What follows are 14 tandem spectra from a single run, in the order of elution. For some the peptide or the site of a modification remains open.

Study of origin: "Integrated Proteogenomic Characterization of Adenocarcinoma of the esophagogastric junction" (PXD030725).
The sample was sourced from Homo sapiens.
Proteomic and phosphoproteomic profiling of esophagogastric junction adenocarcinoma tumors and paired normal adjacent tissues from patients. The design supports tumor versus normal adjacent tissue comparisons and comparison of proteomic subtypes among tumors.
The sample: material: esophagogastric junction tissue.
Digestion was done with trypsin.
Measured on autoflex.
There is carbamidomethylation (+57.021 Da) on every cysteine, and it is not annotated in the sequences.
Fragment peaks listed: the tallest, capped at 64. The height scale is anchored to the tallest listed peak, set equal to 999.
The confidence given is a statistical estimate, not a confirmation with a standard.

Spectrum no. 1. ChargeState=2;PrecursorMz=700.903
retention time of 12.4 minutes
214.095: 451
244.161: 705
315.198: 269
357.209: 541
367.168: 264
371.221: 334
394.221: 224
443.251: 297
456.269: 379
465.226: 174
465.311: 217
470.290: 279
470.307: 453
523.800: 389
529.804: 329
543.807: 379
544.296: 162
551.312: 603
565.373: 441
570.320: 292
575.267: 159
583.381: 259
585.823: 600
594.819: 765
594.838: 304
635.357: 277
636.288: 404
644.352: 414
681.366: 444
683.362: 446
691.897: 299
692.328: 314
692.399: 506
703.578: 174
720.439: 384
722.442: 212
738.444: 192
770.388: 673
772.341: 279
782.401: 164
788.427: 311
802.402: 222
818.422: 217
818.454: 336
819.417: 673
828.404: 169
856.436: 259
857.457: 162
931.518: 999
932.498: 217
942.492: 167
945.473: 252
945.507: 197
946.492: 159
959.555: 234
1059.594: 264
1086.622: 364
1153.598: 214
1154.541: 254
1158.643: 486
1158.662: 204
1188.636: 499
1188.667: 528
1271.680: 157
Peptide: IVSGIIHHTQAPK
Chance of being right: 99%
Modifications: none; Chemical formula: C63H105N19O17; Intensity explained: 41%; Backbone bonds with an ion: 8 of 12; Organism: Homo sapiens; Neutral mass: 1399.791 Da
Ion assignments: 315.20 [y3], 357.21 [b4], 367.17 [int. HTQ], 470.29 [b5], 543.81 [b10^2+], 551.31 [y10^2+], 565.37 [b6-H2O], 570.32 [b11-H2O^2+], 583.38 [b6], 585.82 [y11-H2O^2+], 594.82 [y11^2+], 635.36 [y12-H2O^2+], 644.35 [y12^2+], 681.37 [y6], 691.90 [precursor-H2O^2+], 692.40 [precursor-NH3^2+], 720.44 [b7], 818.42 [y7], 931.52 [y8], 1086.62 [b10], 1188.64 [y11]

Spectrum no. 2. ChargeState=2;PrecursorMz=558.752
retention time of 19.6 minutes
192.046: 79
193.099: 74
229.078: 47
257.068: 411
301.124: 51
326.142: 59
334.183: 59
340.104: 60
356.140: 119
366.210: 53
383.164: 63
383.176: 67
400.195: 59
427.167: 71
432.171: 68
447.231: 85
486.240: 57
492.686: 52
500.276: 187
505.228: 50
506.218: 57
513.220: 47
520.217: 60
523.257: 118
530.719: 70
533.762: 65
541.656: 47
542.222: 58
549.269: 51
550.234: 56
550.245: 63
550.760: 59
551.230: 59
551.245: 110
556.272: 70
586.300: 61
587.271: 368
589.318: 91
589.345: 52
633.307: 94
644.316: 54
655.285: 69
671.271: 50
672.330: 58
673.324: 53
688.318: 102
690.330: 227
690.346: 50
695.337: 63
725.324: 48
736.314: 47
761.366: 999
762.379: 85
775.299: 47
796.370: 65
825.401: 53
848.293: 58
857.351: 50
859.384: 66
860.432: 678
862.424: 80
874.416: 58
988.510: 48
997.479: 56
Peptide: EEPGEQWNK
Chance of being right: 65%
Neutral mass: 1115.489 Da
Ion assignments: 356.14 [b3], 447.23 [y3], 550.23 [precursor-NH3^2+], 761.37 [y6]

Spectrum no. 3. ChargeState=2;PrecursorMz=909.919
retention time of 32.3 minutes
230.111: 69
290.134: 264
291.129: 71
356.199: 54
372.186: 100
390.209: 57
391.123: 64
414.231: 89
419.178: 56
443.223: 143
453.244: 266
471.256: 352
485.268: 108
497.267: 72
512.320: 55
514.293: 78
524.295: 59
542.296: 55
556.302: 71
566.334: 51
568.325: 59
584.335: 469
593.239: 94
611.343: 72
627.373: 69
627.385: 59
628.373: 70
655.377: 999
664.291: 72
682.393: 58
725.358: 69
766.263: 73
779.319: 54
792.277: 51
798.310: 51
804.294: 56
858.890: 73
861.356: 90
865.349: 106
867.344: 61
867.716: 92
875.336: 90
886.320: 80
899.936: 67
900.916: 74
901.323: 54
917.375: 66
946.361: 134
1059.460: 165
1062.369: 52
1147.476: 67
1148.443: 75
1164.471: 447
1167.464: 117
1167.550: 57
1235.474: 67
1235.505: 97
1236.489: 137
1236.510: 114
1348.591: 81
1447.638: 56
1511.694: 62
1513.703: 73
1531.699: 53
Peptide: GATAAVLAPDSSNASSEPSS
Chance of being right: 99%
Modifications: none; Chemical formula: C73H119N21O33; Intensity explained: 54%; Backbone bonds with an ion: 10 of 19; Organism: Homo sapiens; Neutral mass: 1817.823 Da
Ion assignments: 230.11 [b3], 290.13 [y3], 372.19 [b5], 419.18 [y4], 453.24 [b6-H2O], 471.26 [b6], 566.33 [b7-H2O], 584.34 [b7], 593.24 [y6], 627.39 [a8], 655.38 [b8], 664.29 [y7], 865.35 [y9], 900.92 [precursor-H2O^2+], 1164.47 [y12], 1235.51 [y13], 1236.51 [y13 iso1], 1348.59 [y14], 1447.64 [y15], 1511.69 [b17-H2O]

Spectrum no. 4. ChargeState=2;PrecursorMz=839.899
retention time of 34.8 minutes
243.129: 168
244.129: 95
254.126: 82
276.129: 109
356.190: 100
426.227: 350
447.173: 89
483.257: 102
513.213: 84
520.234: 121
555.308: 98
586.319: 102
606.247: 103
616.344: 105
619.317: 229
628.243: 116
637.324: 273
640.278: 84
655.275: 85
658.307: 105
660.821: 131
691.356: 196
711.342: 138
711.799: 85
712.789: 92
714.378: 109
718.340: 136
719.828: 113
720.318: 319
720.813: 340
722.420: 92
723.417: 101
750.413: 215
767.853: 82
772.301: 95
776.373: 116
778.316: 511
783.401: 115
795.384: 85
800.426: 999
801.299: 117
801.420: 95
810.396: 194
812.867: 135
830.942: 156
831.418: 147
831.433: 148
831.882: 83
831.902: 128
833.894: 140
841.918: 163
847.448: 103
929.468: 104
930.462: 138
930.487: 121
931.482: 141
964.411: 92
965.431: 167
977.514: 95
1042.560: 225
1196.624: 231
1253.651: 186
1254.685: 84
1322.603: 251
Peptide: LEEASGATSAQIEMNK
Chance of being right: 60%
Neutral mass: 1677.783 Da
Ion assignments: 243.13 [b2], 244.13 [y2-NH3], 658.31 [b7]

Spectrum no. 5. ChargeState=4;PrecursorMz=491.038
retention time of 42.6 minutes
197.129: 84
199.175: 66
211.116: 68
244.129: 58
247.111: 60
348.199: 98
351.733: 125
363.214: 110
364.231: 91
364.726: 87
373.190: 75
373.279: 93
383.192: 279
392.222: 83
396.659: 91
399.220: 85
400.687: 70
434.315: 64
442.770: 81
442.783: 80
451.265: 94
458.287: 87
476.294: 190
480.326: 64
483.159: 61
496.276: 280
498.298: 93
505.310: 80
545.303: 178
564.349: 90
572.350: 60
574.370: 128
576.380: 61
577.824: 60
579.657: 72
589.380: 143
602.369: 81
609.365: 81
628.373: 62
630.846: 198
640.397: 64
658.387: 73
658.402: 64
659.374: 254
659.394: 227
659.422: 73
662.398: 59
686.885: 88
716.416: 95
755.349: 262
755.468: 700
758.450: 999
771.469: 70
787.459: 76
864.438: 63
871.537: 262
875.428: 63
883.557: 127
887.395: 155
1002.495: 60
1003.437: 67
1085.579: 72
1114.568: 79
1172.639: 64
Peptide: KPLHLISSSDKPGLDLLK
Chance of being right: 90%
Modifications: none; Chemical formula: C89H153N23O26; Intensity explained: 38%; Backbone bonds with an ion: 8 of 17; Organism: Homo sapiens; Neutral mass: 1960.123 Da
Ion assignments: 197.13 [b5^3+], 348.20 [int. PLH], 351.73 [b6^2+], 364.23 [int. LHL], 373.28 [y3], 383.19 [int. PGLD], 399.22 [int. GLDL], 451.27 [int. HLIS], 458.29 [b4-H2O], 476.29 [b4], 496.28 [int. PGLDL], 572.35 [b5-NH3], 574.37 [int. PLHLI], 577.82 [y11-H2O^2+], 589.38 [b5], 640.40 [y6-H2O], 658.40 [y6], 686.89 [y13^2+], 755.47 [y7], 771.47 [b7-H2O], 883.56 [y8], 1172.64 [y11]

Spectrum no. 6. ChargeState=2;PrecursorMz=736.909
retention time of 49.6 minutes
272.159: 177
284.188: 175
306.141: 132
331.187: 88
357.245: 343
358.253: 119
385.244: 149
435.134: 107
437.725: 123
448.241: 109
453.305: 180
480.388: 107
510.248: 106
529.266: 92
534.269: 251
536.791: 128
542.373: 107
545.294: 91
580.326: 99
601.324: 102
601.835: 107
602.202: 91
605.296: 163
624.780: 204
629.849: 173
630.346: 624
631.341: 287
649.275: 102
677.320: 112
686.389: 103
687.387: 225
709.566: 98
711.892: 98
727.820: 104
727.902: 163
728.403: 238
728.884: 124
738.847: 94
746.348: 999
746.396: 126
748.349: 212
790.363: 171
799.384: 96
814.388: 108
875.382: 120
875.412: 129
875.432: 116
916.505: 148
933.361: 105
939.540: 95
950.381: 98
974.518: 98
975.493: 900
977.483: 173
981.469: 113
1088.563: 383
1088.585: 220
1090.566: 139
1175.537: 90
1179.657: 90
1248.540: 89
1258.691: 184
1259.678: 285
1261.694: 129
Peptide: TIGILTKPDLMDR
Chance of being right: 99%
Modifications: none; Chemical formula: C64H113N17O20S; Intensity explained: 34%; Backbone bonds with an ion: 8 of 12; Organism: Homo sapiens; Neutral mass: 1471.803 Da
Ion assignments: 272.16 [b3], 385.24 [b4], 437.73 [y7^2+], 534.27 [y4], 601.32 [y10^2+], 629.85 [y11^2+], 686.39 [y12^2+], 727.90 [precursor-H2O^2+], 728.40 [precursor-NH3^2+], 746.35 [y6], 939.54 [b9], 975.49 [y8], 1088.59 [y9], 1258.69 [y11]

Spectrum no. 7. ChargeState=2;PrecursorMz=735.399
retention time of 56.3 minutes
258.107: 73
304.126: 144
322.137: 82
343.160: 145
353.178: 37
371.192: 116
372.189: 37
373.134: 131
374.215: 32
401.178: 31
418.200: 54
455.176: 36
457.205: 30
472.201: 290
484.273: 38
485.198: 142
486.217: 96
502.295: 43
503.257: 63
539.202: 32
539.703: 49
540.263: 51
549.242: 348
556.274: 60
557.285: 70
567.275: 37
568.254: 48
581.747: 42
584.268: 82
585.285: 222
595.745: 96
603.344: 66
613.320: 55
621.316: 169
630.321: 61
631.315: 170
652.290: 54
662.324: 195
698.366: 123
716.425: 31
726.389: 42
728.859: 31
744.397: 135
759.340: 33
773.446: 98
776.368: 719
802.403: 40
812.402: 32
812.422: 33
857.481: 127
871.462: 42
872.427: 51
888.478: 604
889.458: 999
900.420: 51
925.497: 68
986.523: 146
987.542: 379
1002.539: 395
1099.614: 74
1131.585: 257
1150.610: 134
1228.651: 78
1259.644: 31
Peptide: LQELELLQEAQR
Chance of being right: 99%
Modifications: none; Chemical formula: C63H108N18O22; Intensity explained: 15%; Backbone bonds with an ion: 8 of 11; Organism: Homo sapiens; Neutral mass: 1468.783 Da
Ion assignments: 353.18 [b3-H2O], 371.19 [b3], 374.22 [y3], 484.27 [b4], 503.26 [y4], 613.32 [b5], 631.32 [y5], 744.40 [y6], 857.48 [y7], 986.52 [y8], 1099.61 [y9], 1150.61 [b10-NH3], 1228.65 [y10]

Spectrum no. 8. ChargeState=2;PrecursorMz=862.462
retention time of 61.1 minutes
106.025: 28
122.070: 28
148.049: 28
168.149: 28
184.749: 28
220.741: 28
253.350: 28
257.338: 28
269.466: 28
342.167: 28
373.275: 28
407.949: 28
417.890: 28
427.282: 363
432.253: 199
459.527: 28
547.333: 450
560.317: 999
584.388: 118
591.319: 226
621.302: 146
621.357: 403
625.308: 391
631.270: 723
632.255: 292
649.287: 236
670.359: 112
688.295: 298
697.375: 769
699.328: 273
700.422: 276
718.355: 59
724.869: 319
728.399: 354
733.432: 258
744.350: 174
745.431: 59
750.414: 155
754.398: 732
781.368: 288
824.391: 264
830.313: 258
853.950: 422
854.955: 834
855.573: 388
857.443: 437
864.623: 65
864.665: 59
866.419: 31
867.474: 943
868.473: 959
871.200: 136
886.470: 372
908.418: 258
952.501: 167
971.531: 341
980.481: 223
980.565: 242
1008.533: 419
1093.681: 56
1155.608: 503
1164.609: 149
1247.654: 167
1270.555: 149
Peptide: LEVCELLLGHGAAVSR
Chance of being right: 90%
Modifications: only the fixed ones; Chemical formula: C74H126N22O23S; Intensity explained: 44%; Backbone bonds with an ion: 7 of 15; Organism: Homo sapiens; Neutral mass: 1722.909 Da
Ion assignments: 432.25 [y4], 547.33 [y11^2+], 560.32 [y6], 631.27 [b5], 697.38 [y7], 744.35 [b6], 754.40 [y8], 853.95 [precursor-NH3^2+], 857.44 [b7], 867.47 [y9], 868.47 [y9 iso1], 952.50 [b8-H2O], 980.57 [y10], 1164.61 [b10]

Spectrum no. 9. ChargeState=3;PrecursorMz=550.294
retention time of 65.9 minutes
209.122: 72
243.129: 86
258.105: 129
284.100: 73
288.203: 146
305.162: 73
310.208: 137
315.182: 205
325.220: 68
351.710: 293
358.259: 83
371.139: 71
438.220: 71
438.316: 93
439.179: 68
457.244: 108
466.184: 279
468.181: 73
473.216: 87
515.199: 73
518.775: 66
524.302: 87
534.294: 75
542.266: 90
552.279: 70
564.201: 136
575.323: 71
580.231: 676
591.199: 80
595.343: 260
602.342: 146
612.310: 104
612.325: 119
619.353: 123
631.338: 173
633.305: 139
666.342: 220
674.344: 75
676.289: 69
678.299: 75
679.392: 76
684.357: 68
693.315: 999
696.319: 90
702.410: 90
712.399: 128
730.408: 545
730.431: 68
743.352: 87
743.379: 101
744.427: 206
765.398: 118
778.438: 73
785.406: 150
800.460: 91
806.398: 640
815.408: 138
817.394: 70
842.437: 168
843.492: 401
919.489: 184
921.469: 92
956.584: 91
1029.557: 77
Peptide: YEKPLVIILNCMR
Chance of being right: 99%
Modifications: only the fixed ones; Chemical formula: C74H125N19O19S2; Intensity explained: 42%; Backbone bonds with an ion: 6 of 12; Organism: Homo sapiens; Neutral mass: 1647.860 Da
Ion assignments: 466.18 [y3], 580.23 [y4], 631.34 [b5], 676.29 [y5-NH3], 693.32 [y5], 712.40 [b6-H2O], 730.41 [b6], 806.40 [y6], 843.49 [b7], 919.49 [y7], 956.58 [b8]

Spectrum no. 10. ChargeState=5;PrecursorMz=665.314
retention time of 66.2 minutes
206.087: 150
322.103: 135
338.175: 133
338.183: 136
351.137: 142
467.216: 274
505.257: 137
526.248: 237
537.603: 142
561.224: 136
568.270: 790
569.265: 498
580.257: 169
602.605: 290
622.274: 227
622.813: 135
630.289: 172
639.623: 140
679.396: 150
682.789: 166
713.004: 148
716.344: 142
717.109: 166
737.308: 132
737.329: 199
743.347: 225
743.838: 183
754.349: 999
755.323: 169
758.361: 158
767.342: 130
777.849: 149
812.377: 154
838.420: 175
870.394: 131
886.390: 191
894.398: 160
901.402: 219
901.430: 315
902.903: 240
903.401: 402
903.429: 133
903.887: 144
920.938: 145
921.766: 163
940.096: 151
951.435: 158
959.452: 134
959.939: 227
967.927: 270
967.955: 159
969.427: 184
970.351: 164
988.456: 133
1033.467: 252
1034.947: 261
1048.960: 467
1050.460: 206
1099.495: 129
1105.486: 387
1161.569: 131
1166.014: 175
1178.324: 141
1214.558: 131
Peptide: IVYEGPELNHAFGLCHHGNYLFWTEYR
Chance of being right: 90%
Modifications: only the fixed ones; Chemical formula: C155H212N40O41S; Intensity explained: 26%; Backbone bonds with an ion: 8 of 26; Organism: Homo sapiens; Neutral mass: 3321.534 Da
Ion assignments: 338.18 [y2], 467.22 [y3], 505.26 [b4], 568.27 [y4], 737.33 [y5-NH3], 743.35 [y11^2+], 754.35 [y5], 901.43 [y6], 940.10 [y23^3+], 967.96 [y15-H2O^2+], 1050.46 [y16^2+]

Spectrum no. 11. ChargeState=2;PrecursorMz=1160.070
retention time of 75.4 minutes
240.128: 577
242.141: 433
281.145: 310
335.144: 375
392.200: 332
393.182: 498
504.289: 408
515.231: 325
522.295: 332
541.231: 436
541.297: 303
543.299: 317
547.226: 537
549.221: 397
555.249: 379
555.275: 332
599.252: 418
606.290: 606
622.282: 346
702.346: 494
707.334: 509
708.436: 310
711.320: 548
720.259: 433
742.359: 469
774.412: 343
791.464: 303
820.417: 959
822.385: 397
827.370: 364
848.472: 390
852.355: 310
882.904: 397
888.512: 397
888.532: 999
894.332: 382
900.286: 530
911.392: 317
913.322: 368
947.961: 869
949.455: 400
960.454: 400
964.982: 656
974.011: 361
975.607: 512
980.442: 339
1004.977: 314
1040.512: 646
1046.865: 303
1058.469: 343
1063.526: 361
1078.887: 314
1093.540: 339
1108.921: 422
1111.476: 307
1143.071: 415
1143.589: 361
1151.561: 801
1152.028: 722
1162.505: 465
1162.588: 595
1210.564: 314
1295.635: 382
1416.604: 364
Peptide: IYNLGTGTGYSVLQM[Oxidation]VQAMEK
Chance of being right: 65%
Could also be: IYNLGTGTGYSVLQMVQAM[Oxidation]EK [25%]
Organism: Homo sapiens; Neutral mass: 2318.125 Da
Ion assignments (top candidate): 504.29 [b4], 543.30 [b5-H2O], 606.29 [y5], 702.35 [b7-NH3], 820.42 [b8], 964.98 [y18^2+], 980.44 [y8], 1040.51 [b10], 1093.54 [y9], 1151.56 [precursor-NH3^2+]

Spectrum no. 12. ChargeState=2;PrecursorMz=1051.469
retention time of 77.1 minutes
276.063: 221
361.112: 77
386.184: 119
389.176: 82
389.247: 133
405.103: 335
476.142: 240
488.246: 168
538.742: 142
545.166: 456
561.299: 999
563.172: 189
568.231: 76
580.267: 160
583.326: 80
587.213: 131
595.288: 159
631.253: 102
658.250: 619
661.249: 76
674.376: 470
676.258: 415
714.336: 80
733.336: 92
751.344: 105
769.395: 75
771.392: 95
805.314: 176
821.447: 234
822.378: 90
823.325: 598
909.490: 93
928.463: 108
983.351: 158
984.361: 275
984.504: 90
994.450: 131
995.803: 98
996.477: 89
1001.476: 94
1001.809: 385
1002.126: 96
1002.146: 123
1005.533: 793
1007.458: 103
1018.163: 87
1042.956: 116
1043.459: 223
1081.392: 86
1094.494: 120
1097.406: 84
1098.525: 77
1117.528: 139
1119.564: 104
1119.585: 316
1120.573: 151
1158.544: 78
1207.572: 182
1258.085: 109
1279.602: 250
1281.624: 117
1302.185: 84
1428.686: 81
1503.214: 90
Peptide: DCEASLFCNPSFIGDTLR
Chance of being right: 99%
Modifications: only the fixed ones; Chemical formula: C89H136N24O31S2; Intensity explained: 58%; Backbone bonds with an ion: 12 of 17; Organism: Homo sapiens; Neutral mass: 2100.923 Da
Ion assignments: 276.06 [b2], 389.25 [y3], 405.10 [b3], 476.14 [b4], 545.17 [b5-H2O], 561.30 [y5], 563.17 [b5], 658.25 [b6-H2O], 674.38 [y6], 676.26 [b6], 805.31 [b7-H2O], 821.45 [y7], 823.33 [b7], 983.35 [b8], 1005.53 [y9], 1042.96 [precursor-NH3^2+], 1043.46 [precursor-NH3^2+ iso1], 1097.41 [b9], 1119.59 [y10], 1279.60 [y11]

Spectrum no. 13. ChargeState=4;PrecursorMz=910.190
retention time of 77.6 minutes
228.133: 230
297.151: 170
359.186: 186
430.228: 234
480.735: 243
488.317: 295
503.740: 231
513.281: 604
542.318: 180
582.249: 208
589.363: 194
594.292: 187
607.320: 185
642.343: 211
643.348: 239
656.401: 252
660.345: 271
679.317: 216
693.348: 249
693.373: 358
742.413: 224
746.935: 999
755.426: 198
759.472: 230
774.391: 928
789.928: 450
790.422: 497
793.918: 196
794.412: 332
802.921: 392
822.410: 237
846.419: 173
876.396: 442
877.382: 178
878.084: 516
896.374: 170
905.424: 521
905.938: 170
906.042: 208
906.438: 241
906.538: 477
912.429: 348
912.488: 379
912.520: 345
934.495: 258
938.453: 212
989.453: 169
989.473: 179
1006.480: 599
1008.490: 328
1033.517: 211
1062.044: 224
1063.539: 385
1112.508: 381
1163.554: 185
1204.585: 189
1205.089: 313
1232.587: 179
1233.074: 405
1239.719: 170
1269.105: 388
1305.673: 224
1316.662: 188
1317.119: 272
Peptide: HVYIFGGMTPAGALDTMYQYHTEEQHWTLLK
Chance of being right: 90%
Modifications: none; Chemical formula: C167H241N41O47S2; Intensity explained: 24%; Backbone bonds with an ion: 8 of 30; Organism: Homo sapiens; Neutral mass: 3636.731 Da
Ion assignments: 359.19 [b6^2+], 503.74 [b9^2+], 513.28 [b4], 642.34 [b5-H2O], 660.35 [b5], 774.39 [b7], 878.08 [y22^3+], 905.42 [b8], 905.94 [precursor-NH3^4+], 938.45 [y14^2+], 1006.48 [b9], 1232.59 [y20^2+]

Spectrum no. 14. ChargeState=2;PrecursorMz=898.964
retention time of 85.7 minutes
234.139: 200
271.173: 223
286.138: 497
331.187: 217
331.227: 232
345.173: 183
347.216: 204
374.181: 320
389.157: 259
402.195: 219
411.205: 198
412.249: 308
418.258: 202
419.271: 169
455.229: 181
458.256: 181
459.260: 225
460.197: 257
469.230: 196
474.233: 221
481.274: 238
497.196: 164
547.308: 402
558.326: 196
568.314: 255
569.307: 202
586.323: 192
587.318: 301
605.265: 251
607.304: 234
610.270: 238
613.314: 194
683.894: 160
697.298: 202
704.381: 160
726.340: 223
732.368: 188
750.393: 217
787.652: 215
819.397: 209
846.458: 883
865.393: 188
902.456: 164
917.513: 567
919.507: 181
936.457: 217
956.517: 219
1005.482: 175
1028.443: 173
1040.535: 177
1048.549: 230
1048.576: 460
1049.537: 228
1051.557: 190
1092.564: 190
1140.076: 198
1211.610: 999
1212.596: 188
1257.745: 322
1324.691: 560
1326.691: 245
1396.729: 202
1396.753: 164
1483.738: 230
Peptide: GAVSSALYMAWLEALSK
Chance of being right: 90%
Modifications: none; Chemical formula: C82H129N19O24S; Intensity explained: 30%; Backbone bonds with an ion: 7 of 16; Organism: Homo sapiens; Neutral mass: 1795.913 Da
Ion assignments: 402.20 [b5], 455.23 [b6-H2O], 459.26 [y8^2+], 547.31 [y5], 558.33 [a7], 568.31 [b7-H2O], 586.32 [b7], 846.46 [y7], 917.51 [y8], 1048.55 [y9], 1211.61 [y10], 1324.69 [y11]